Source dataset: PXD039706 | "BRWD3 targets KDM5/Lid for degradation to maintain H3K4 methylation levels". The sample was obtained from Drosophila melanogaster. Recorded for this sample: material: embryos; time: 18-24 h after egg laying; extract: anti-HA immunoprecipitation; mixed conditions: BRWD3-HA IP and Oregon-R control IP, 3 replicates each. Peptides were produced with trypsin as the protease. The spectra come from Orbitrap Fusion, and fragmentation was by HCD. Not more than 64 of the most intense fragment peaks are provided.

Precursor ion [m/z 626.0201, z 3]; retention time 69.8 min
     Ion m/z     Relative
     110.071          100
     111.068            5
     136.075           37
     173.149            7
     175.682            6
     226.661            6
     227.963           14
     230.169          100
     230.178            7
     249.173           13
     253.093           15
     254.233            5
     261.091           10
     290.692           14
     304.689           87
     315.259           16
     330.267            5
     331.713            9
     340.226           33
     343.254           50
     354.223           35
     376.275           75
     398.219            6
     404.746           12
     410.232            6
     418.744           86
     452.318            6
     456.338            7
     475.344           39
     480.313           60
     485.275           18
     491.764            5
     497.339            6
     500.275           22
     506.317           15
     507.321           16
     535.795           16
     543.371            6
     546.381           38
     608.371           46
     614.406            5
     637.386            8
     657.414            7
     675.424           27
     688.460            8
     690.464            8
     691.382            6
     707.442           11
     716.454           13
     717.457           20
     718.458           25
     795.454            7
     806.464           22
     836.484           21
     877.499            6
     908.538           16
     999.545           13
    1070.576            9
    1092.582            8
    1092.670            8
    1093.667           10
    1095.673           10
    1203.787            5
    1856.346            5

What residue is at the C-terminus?
That is lysine (K).

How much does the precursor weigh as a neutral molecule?
1875.038 Da. Working: subtract the proton mass 1.00728 from the m/z, then multiply by 3.

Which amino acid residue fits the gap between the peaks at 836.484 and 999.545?
The gap equals 163.061 and corresponds to tyrosine (Y), which has a residue mass of 163.063.

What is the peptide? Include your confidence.
[+229.1629]-LHQVEYAMEAVK[+229.1629] (99%)

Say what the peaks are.
H immonium (110.07), Y immonium (136.08), intact tag (230.17), internal-ME (261.09), b_3++ (304.69), a_1 (315.26), b_1 (343.25), b_4++ (354.22), y_1 (376.28), b_5-NH3++ (410.23), b_5++ (418.74), a_2 (452.32), y_2 (475.34), b_2 (480.31), b_6-NH3++ (491.76), b_6++ (500.28), b_7++ (535.80), y_3 (546.38), b_3 (608.37), y_4-H2O (657.41), y_4 (675.42), b_4 (707.44), y_5 (806.46), b_5 (836.48), y_6 (877.50), b_6 (999.55), b_7 (1070.58)

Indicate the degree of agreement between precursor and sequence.
Computed m/z 626.0183, giving +2.9 ppm error.

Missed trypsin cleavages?
The peptide contains none.